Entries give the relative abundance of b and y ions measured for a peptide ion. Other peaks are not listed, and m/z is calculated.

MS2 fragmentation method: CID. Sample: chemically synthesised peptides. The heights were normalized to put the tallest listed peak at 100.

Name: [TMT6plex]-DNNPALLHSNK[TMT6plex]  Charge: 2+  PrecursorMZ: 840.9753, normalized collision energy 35
• 345.197;17 "b1"
• 376.276;15 "y1"
• 414.250;1 "y5^2"
• 459.240;13 "b2"
• 490.319;19 "y2"
• 506.311;2 "y7^2"
• 554.837;7 "y8^2"
• 573.283;57 "b3"
• 577.351;59 "y3"
• 596.320;1 "b9^2"
• 611.859;3 "y9^2"
• 653.341;3 "b10^2"
• 668.880;11 "y10^2"
• 670.336;13 "b4"
• 714.410;100 "y4"
• 741.373;46 "b5"
• 827.494;60 "y5"
• 854.457;58 "b6"
• 940.578;30 "y6"
• 967.541;75 "b7"
• 1011.615;10 "y7"
• 1104.600;30 "b8"
• 1108.668;68 "y8"
• 1191.632;9 "b9"
• 1222.711;8 "y9"
• 1305.675;9 "b10"
• 1336.753;14 "y10"

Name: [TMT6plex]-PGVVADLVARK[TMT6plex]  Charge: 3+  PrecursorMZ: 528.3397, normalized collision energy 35
• 376.276;6 "y1"
• 384.244;1 "b2"
• 408.287;100 "y5^2"
• 483.313;4 "b3"
• 501.319;2 "y7^2"
• 550.853;2 "y8^2"
• 582.381;3 "b4"
• 600.387;1 "y9^2"
• 604.372;2 "b10^2"
• 628.898;4 "y10^2"
• 653.418;2 "b5"
• 768.445;36 "b6"
• 815.566;1 "y5"
• 881.529;3 "b7"

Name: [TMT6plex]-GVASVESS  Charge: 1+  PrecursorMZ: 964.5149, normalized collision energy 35
• 287.192;4 "b1"
• 386.260;19 "b2"
• 457.297;26 "b3"
• 544.329;49 "b4"
• 643.398;43 "b5"
• 772.440;100 "b6"
• 859.472;54 "b7"

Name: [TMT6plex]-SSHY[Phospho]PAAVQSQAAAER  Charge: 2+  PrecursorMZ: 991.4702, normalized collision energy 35
• 304.162;1 "y2"
• 317.202;3 "b1"
• 375.199;3 "y3"
• 404.234;8 "b2"
• 446.236;3 "y4"
• 517.273;4 "y5"
• 541.293;20 "b3"
• 561.763;2 "b8^2"
• 599.812;1 "y12^2"
• 645.331;3 "y6"
• 669.308;1 "b10^2"
• 721.327;2 "y13^2"
• 732.363;12 "y7"
• 733.337;4 "b11^2"
• 768.856;6 "b12^2"
• 784.323;44 "b4"
• 789.857;2 "y14^2"
• 804.374;1 "b13^2"
• 833.373;4 "y15^2"
• 839.893;3 "b14^2"
• 860.422;17 "y8"
• 881.376;3 "b5"
• 904.414;7 "b15^2"
• 952.413;11 "b6"
• 959.490;51 "y9"
• 1023.450;9 "b7"
• 1030.528;10 "y10"
• 1101.565;2 "y11"
• 1122.518;13 "b8"
• 1198.617;100 "y12"
• 1250.577;4 "b9"
• 1337.609;2 "b10"
• 1441.647;13 "y13"
• 1465.667;3 "b11"
• 1536.705;4 "b12"
• 1578.706;7 "y14"
• 1607.742;6 "b13"
• 1665.738;6 "y15"
• 1678.779;2 "b14"
• 1807.821;7 "b15"

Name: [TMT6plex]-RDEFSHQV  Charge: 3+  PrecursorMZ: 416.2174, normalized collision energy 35
• 246.145;5 "y2"
• 251.153;4 "b2^2"
• 315.674;4 "b3^2"
• 383.204;82 "y3"
• 386.271;1 "b1"
• 389.208;2 "b4^2"
• 432.724;3 "b5^2"
• 470.236;2 "y4"
• 501.298;100 "b2"
• 565.283;14 "b7^2"
• 617.304;1 "y5"

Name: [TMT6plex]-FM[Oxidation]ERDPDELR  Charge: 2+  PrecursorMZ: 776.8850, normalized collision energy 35
• 288.203;17 "y2"
• 417.246;19 "y3"
• 629.325;100 "y5"
• 653.317;6 "b3"
• 924.445;75 "b5"
• 1136.524;17 "b7"
• 1265.567;8 "b8"
• 1378.651;3 "b9"

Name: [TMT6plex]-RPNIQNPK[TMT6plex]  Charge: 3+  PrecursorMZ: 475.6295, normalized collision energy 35
• 237.168;25 "y2^2"
• 376.276;100 "y1"
• 386.271;12 "b1"
• 419.758;88 "b5^2"
• 525.306;12 "b7^2"
• 587.371;38 "y3"

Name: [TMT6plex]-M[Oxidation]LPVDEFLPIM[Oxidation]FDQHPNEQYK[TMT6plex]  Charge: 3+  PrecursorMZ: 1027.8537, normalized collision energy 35
• 376.276;5 "y1"
• 377.206;4 "b1"
• 490.290;5 "b2"
• 504.272;2 "y6^2"
• 539.339;5 "y2"
• 572.801;4 "y7^2"
• 636.830;5 "y8^2"
• 667.398;5 "y3"
• 686.411;4 "b4"
• 767.878;4 "y10^2"
• 796.440;4 "y4"
• 801.438;9 "b5"
• 841.396;4 "y11^2"
• 897.938;5 "y12^2"
• 910.483;2 "y5"
• 930.480;5 "b6"
• 946.464;14 "y13^2"
• 1003.006;2 "y14^2"
• 1007.536;100 "y6"
• 1076.540;2 "y15^2"
• 1077.549;4 "b7"
• 1141.062;11 "y16^2"
• 1144.595;9 "y7"
• 1190.633;18 "b8"
• 1208.082;5 "b18^2"
• 1272.653;2 "y8"
• 1287.686;4 "b9"
• 1296.636;5 "y19^2"
• 1353.178;4 "y20^2"
• 1387.680;2 "y9"
• 1400.770;2 "b10"
• 1534.749;2 "y10"
• 1681.784;2 "y11"
• 1809.900;4 "b13"